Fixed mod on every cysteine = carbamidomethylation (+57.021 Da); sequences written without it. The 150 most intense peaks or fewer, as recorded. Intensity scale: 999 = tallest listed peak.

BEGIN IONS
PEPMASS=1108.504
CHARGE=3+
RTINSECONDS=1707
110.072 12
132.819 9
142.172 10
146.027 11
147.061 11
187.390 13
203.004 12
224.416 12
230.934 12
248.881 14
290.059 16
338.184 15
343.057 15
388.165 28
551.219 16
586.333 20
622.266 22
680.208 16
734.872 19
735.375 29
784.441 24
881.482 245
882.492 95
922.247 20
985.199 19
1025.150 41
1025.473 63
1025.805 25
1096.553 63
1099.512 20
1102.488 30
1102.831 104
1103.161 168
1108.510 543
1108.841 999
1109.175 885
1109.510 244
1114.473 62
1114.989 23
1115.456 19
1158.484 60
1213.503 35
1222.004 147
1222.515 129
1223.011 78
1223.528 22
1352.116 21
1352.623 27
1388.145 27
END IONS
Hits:
1) SYHYAHSHLAEEEGEDKEDSQPPTPVSQR, probability 0.90
Theoretical neutral mass: 3322.4763 Da
Bonds covered: 8 of 28
From protein: Zinc finger protein ubi-d4 (DPF2, Q92785)
Organism: Homo sapiens
Neutral mass: 3322.490 Da
Labelled peaks: y5 (586.333), y7 (784.441), y8 (881.482), y10 (1096.553), y13++ (734.872), b3 (388.165), b4 (551.219), b5 (622.266), b19++ (1114.473), b21++ (1222.004), b21-NH3++ (1213.503), precursor-H2O+++ (1102.488), precursor-NH3+++ (1102.831), internal SHL (338.184), imm(H) (110.072), y13++ iso1 (735.375), y8 iso1 (882.492), precursor-NH3+++ iso1 (1103.161), b21++ iso1 (1222.515), b21++ iso2 (1223.011)

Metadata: Material from Homo sapiens was analysed. Precursor fragmentation: HCD.